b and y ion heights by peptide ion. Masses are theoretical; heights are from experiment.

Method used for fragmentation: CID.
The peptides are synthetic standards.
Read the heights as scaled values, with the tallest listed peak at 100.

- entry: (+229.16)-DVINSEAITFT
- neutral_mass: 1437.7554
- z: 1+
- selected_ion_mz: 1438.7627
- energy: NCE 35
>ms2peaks
[444.266, 7] <b(2)>
[557.350, 14] <b(3)>
[671.393, 20] <b(4)>
[758.425, 15] <b(5)>
[887.467, 64] <b(6)>
[958.504, 99] <b(7)>
[1071.588, 100] <b(8)>
[1172.636, 49] <b(9)>
[1319.704, 22] <b(10)>

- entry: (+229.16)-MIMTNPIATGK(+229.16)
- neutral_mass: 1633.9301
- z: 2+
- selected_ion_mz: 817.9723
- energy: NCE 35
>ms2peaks
[359.737, 4] <y(5)^2>
[361.211, 49] <b(1)>
[376.276, 18] <y(1)>
[433.297, 35] <y(2)>
[474.295, 54] <b(2)>
[515.808, 2] <y(8)^2>
[534.345, 48] <y(3)>
[605.382, 100] <y(4)>
[637.871, 1] <y(10)^2>
[706.383, 43] <b(4)>
[718.466, 9] <y(5)>
[820.426, 12] <b(5)>
[917.479, 12] <b(6)>
[929.562, 39] <y(7)>
[1030.563, 71] <b(7)>
[1101.600, 27] <b(8)>
[1161.650, 54] <y(9)>
[1202.647, 13] <b(9)>
[1259.669, 3] <b(10)>
[1274.734, 27] <y(10)>

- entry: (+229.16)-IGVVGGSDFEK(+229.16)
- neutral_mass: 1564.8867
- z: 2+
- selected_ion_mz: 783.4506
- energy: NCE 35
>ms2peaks
[343.254, 22] <b(1)>
[376.276, 30] <y(1)>
[400.276, 31] <b(2)>
[499.344, 63] <b(3)>
[505.318, 9] <y(2)>
[598.413, 48] <b(4)>
[652.387, 100] <y(3)>
[655.434, 16] <b(5)>
[712.456, 8] <b(6)>
[767.414, 8] <y(4)>
[799.488, 5] <b(7)>
[854.446, 8] <y(5)>
[911.467, 20] <y(6)>
[914.514, 93] <b(8)>
[968.489, 86] <y(7)>
[1061.583, 7] <b(9)>
[1067.557, 66] <y(8)>
[1166.625, 10] <y(9)>
[1190.625, 30] <b(10)>
[1223.647, 59] <y(10)>

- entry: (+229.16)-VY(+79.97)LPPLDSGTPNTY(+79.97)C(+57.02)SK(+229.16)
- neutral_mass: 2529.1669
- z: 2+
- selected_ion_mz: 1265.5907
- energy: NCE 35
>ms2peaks
[376.276, 6] <y(1)>
[463.308, 3] <y(2)>
[572.268, 17] <b(2)>
[623.338, 16] <y(3)>
[640.283, 1] <y(8)^2>
[668.794, 2] <y(9)^2>
[685.352, 65] <b(3)>
[769.823, 2] <y(11)^2>
[782.405, 4] <b(4)>
[866.368, 6] <y(4)>
[879.458, 2] <b(5)>
[923.418, 4] <y(14)^2>
[967.416, 6] <y(5)>
[992.542, 19] <b(6)>
[1081.459, 7] <y(6)>
[1101.475, 1] <y(16)^2>
[1107.569, 100] <b(7)>
[1178.511, 68] <y(7)>
[1194.601, 16] <b(8)>
[1251.622, 5] <b(9)>
[1279.559, 6] <y(8)>
[1336.581, 10] <y(9)>
[1352.670, 7] <b(10)>
[1423.613, 62] <y(10)>
[1449.723, 3] <b(11)>
[1538.640, 10] <y(11)>
[1563.766, 3] <b(12)>
[1651.724, 3] <y(12)>
[1664.813, 2] <b(13)>
[1748.776, 9] <y(13)>
[1845.829, 37] <y(14)>
[1907.843, 3] <b(14)>
[1958.913, 3] <y(15)>

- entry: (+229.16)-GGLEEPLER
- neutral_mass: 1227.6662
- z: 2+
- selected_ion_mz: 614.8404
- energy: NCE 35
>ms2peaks
[175.119, 3] <y(1)>
[287.192, 5] <b(1)>
[304.162, 1] <y(2)>
[344.213, 3] <b(2)>
[457.297, 11] <b(3)>
[514.298, 89] <y(4)>
[586.340, 42] <b(4)>
[643.341, 23] <y(5)>
[715.382, 100] <b(5)>
[772.384, 5] <y(6)>
[812.435, 3] <b(6)>
[885.468, 2] <y(7)>
[925.519, 13] <b(7)>
[942.489, 4] <y(8)>
[1054.562, 30] <b(8)>

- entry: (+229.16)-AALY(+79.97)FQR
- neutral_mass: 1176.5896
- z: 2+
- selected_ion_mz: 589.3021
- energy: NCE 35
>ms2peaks
[175.119, 19] <y(1)>
[301.207, 46] <b(1)>
[303.178, 7] <y(2)>
[372.244, 34] <b(2)>
[450.246, 10] <y(3)>
[485.328, 43] <b(3)>
[693.276, 19] <y(4)>
[728.358, 76] <b(4)>
[806.360, 39] <y(5)>
[875.427, 42] <b(5)>
[877.397, 83] <y(6)>
[1003.485, 100] <b(6)>

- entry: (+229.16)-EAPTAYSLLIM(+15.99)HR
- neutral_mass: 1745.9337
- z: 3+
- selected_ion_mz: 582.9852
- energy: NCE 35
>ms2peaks
[175.119, 5] <y(1)>
[230.110, 20] <y(3)^2>
[286.652, 3] <y(4)^2>
[312.178, 17] <y(2)>
[343.194, 15] <y(5)^2>
[359.213, 3] <b(1)>
[399.736, 14] <y(6)^2>
[430.250, 10] <b(2)>
[443.252, 19] <y(7)^2>
[459.213, 39] <y(3)>
[524.784, 20] <y(8)^2>
[527.303, 5] <b(3)>
[560.303, 8] <y(9)^2>
[572.297, 100] <y(4)>
[610.826, 12] <y(10)^2>
[628.350, 15] <b(4)>
[659.353, 3] <y(11)^2>
[685.381, 71] <y(5)>
[694.871, 7] <y(12)^2>
[699.387, 80] <b(5)>
[786.918, 36] <b(12)^2>
[798.465, 22] <y(6)>
[862.451, 17] <b(6)>
[885.497, 20] <y(7)>
[949.483, 19] <b(7)>
[1048.561, 5] <y(8)>
[1062.567, 14] <b(8)>
[1175.651, 2] <b(9)>